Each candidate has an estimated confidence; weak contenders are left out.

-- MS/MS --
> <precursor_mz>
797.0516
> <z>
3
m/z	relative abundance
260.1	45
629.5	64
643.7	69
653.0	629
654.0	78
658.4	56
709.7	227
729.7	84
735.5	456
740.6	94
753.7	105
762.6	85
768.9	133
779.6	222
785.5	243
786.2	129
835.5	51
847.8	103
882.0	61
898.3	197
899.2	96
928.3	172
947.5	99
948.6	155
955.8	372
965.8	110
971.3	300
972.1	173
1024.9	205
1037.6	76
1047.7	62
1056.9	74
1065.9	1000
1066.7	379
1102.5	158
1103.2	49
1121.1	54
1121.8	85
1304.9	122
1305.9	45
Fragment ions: 1304.9 (y13) | 653.0 (y13++) | 709.7 (y14++ +L) | 898.3 (y17++ +TLY) | 955.8 (y18++ +D) | 1065.9 (y20++ +GY) | 753.7 (y21+++ +Q) | 260.1 (b2 +MQ) | 643.7 (y13-H2O++) | 847.8 (y16++ or b15++) | 1305.9 (y13 M+1)
Match: MQGYDTLYLPGMDHAGIATQAK[Label:13C(6)15N(2)]
Confidence in the match: probable
Modifications: a heavy SILAC label on K22
Calculated mass: 2388.1334 Da
Error: -0.2 ppm
Explained intensity: 42%
Cleavages seen: 6 of 21
Precursor neutral mass: 2388.133 Da
Stretches of unproven order: G3-Y4, T6-Y8, P10-K22

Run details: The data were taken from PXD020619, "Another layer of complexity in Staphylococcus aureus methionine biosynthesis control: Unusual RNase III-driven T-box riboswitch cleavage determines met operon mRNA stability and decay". The origin of the sample is Staphylococcus aureus subsp. aureus str. Newman. Sample details: strain: Newman; material: cells; medium: chemically defined medium without methionine; treatment: methionine addition after methionine deprivation; dose: 10 mM methionine. Protease used: trypsin. Fragment masses are of low resolution, good to about 0.5 m/z.